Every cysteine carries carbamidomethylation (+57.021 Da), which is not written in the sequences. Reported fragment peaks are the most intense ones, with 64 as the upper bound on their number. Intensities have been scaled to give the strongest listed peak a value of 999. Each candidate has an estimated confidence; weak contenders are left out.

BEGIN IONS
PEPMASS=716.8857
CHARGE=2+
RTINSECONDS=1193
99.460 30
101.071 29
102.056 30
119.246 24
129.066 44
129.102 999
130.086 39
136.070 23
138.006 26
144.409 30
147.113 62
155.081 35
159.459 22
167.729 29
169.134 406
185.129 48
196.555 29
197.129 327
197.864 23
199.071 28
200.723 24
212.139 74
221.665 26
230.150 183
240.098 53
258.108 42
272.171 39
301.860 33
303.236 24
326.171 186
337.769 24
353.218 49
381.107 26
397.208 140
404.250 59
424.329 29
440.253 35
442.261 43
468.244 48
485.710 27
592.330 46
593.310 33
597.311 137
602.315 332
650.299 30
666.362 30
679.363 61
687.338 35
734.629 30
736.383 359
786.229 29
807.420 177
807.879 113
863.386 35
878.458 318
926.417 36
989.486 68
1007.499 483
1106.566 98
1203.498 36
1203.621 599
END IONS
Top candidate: TKPVEAAGSSTGSIK - near certain
Elemental formula: C60H105N17O23
Calculated monoisotopic mass: 1431.7569 Da
Matched intensity: 80%
Bond coverage: 11 of 14
Protein: Cortactin (CTTN, A0A671XRS5)
Assignments: 129.102: y1-H2O; 1203.621: y13; 1007.499: y11; 169.134: int. PV-CO; 736.383: y8; 602.315: y13++; 197.129: int. PV; 878.458: y10; 326.171: int. PVE; 230.150: b2; 807.420: y9; 397.208: int. PVEA; 1106.566: y12; 212.139: b2-H2O; 989.486: y11-H2O; 147.113: y1; 679.363: y7; 404.250: y4; 468.244: int. PVEAA; 592.330: y6; 129.066: int. AG; 130.086: y1-NH3; 593.310: y13-H2O++; 102.056: imm(E); 666.362: y14++; 101.071: int. AG-CO

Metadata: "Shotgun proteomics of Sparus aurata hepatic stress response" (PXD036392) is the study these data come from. Sample species: Sparus aurata. Experimental condition: material: liver; trial: overcrowding; time: 54 days. Digest: trypsin. The mass spectrometer was Q Exactive.